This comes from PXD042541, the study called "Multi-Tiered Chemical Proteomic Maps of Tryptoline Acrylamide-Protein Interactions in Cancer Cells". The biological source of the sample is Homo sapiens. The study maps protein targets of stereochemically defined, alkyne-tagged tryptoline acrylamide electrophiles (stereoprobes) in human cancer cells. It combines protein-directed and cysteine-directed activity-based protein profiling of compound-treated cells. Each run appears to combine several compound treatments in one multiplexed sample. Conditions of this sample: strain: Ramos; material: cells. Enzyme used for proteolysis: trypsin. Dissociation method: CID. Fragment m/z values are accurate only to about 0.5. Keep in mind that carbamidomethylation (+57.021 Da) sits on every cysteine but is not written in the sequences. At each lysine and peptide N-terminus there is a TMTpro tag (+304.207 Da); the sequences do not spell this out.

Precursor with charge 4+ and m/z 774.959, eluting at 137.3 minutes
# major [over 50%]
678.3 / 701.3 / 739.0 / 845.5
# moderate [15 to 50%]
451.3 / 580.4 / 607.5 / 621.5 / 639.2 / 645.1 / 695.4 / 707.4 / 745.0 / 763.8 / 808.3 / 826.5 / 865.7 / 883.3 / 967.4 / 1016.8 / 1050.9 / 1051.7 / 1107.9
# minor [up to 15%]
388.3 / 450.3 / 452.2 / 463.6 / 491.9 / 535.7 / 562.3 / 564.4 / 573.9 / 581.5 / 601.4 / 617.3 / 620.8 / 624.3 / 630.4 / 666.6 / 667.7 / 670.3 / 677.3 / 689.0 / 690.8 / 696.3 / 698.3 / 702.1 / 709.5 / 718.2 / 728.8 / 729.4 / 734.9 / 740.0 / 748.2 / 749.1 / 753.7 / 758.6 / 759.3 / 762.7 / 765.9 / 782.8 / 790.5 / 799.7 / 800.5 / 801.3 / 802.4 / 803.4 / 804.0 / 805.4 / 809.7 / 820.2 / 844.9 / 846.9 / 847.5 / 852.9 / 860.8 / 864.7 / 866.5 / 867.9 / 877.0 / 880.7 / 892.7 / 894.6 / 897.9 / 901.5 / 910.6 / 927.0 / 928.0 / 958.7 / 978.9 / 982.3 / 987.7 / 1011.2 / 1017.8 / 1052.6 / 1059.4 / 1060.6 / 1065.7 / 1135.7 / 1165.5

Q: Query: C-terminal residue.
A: Lysine, K.

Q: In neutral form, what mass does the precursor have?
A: The calculation (m/z − 1.00728) × 4 returns 3095.807 Da.

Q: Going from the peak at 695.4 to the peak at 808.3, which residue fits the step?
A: The peaks are 112.9 apart, matching leucine or isoleucine (L/I) with residue mass 113.1.

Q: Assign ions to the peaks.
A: y1 at 451.3; y2 at 580.4; y3 at 695.4; y4 at 808.3; y5 at 865.7; y7 at 1065.7; b8++ at 689.0; b10++ at 802.4; b12++ at 910.6; b13++ at 967.4; b14++ at 1016.8; y1 isotope at 452.2; y2 isotope at 581.5; y3 isotope at 696.3; y5 isotope at 866.5

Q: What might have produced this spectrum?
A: GKPEIVGSNLDTLVSIGLDEK
Estimated probability: 99%
Next best: none close

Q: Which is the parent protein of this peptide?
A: Condensin complex subunit 1 (NCAPD2, Q15021), residues 784 to 804.